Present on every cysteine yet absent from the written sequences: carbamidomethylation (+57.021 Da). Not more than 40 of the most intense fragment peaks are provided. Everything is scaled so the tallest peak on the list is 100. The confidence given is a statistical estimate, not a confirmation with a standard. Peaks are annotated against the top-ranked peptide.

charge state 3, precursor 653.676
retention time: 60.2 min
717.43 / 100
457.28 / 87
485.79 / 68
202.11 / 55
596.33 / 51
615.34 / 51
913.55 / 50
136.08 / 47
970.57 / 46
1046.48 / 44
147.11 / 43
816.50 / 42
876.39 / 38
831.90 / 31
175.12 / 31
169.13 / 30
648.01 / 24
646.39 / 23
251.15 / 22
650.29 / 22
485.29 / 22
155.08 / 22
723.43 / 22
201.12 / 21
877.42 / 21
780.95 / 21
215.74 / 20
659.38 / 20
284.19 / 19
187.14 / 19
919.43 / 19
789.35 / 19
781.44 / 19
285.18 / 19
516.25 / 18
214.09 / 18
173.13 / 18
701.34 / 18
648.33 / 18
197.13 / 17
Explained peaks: y6 (717.43); y8(2+) (457.28); y9(2+) (485.79); y16(3+) (596.33); y17(3+) (615.34); y8 (913.55); y9 (970.57); b10 (1046.48); y1 (147.11); y7 (816.50); b8 (876.39); internal-PV-CO (169.13); precursor-NH3(3+) (648.01); y5 (646.39); internal-GP (155.08); y13(2+) (723.43); internal-SL (201.12); y14(2+) (780.95); y12(2+) (659.38); b7 (789.35); internal-SL-CO (173.13); internal-PV (197.13)
First choice: DGPEDKFSLGPVAERLTK
P(correct): 0.99
Next best: none
PTMs: none | Formula: C86H139N23O29 | Bond coverage: 13 of 17 | Protein match: Phosphoglycerate kinase (Esi_0151_0005, D8LFP9) | Taxon: Ectocarpus siliculosus | Precursor neutral mass: 1958.006 Da

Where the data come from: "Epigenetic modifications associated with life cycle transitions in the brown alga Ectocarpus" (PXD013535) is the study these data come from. In terms of species, the sample is from Ectocarpus siliculosus. Recorded for this sample: strain: Ec32; material: histones from isolated nuclei; extract: acid-extracted histones, SDS-PAGE gel band, protease digest. The digesting enzyme was trypsin. Spectra were acquired by HCD fragmentation; the instrument was Q Exactive HF-X.